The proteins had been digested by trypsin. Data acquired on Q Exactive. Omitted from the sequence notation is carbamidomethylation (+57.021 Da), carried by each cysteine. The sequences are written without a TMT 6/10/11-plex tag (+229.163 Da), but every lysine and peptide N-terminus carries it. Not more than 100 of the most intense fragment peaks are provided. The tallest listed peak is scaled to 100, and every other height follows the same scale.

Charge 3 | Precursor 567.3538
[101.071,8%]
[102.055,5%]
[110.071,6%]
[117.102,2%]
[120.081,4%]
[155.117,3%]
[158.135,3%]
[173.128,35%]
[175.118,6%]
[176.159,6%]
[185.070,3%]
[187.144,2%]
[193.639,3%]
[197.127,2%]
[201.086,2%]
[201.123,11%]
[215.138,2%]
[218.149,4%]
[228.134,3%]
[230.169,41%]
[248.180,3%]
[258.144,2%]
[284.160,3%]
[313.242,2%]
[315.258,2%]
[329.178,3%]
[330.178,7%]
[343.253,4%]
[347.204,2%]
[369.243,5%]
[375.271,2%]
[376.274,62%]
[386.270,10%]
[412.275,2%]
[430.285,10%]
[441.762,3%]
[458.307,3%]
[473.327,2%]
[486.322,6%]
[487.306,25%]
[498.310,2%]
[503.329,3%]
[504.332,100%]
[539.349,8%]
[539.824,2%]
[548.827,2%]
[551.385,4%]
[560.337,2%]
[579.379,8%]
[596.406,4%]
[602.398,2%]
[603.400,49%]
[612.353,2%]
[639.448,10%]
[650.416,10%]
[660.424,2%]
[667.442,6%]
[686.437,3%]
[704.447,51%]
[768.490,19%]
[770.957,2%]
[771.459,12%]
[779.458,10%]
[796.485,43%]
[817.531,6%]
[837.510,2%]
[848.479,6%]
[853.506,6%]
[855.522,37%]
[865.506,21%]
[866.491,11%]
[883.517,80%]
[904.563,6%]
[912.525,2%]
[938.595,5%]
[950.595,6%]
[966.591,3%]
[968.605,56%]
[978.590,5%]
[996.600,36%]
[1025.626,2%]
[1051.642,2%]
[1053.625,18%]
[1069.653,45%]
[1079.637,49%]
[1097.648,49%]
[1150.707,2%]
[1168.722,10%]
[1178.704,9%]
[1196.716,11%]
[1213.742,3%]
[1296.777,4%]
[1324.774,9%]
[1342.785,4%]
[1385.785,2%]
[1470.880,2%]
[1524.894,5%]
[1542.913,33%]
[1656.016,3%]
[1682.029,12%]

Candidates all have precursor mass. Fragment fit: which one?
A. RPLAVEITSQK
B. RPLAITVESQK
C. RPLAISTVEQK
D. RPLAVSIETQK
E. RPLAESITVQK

Answer: E

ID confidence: 99%
Peak labels:
101.071,immonium Q
102.055,immonium E
173.128,internal SI-CO
187.144,internal IT-CO
193.639,b1++
197.127,internal IT-H2O
201.086,internal AE
201.123,internal SI
215.138,internal IT
228.134,internal VQ
230.169,whole tag
376.274,y1+
386.270,b1+
486.322,y2-H2O+
487.306,y2-NH3+
504.332,y2+
579.379,b3-NH3+
596.406,b3+
603.400,y3+
639.448,a4+
650.416,b4-NH3+
667.442,b4+
686.437,y4-H2O+
704.447,y4+
768.490,a5+
779.458,b5-NH3+
796.485,b5+
817.531,y5+
855.522,a6+
865.506,b6-H2O+
866.491,b6-NH3+
883.517,b6+
904.563,y6+
968.605,a7+
978.590,b7-H2O+
996.600,b7+
1069.653,a8+
1079.637,b8-H2O+
1097.648,b8+
1168.722,a9+
1178.704,b9-H2O+
1196.716,b9+
1296.777,y10-H2O+
1324.774,b10+